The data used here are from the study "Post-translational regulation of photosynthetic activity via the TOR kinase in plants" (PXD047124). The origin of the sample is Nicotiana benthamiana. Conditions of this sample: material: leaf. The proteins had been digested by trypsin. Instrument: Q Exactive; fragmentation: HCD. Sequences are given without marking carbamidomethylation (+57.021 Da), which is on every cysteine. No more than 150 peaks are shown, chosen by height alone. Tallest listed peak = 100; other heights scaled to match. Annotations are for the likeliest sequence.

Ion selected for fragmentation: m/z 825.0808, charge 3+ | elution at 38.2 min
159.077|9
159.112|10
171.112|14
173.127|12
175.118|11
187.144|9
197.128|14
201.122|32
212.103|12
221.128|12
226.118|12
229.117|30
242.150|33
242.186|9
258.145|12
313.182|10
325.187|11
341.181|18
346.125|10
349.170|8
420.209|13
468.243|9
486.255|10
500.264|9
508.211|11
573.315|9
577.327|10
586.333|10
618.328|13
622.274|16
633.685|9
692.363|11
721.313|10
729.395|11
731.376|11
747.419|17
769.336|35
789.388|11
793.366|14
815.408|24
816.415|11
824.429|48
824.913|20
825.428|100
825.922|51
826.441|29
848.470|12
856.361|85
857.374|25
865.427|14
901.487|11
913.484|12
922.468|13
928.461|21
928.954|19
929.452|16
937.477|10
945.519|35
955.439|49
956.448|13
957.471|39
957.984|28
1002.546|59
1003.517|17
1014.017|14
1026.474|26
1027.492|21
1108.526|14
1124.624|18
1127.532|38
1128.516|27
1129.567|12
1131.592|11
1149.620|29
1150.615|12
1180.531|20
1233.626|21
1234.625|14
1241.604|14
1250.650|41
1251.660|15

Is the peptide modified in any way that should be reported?
Modifications to report: none.

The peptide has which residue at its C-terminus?
K (lysine).

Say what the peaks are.
- y3 +SDK, 349.170
- y4 +A, 420.209
- y6 +SD, 622.274
- y7 +F, 769.336
- y8 +S, 856.361
- y9 +V, 955.439
- y10 +A, 1026.474
- y11 +T, 1127.532
- y17²⁺, 928.461
- b3 +GAI, 242.150
- b6 +QTF, 618.328
- b11, 1233.626
- AVS internal, 258.145
- PDK internal, 341.181
- PDKFQI internal, 729.395
- y9 13C, 956.448
- b11 13C, 1234.625

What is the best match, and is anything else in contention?
GAIQTFPDKFQITAVSFSDASDK, probability 98%

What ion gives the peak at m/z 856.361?
Ion: y8. m/z: 856.361. Corresponds to the last 8 residues (SFSDASDK), charge 1+.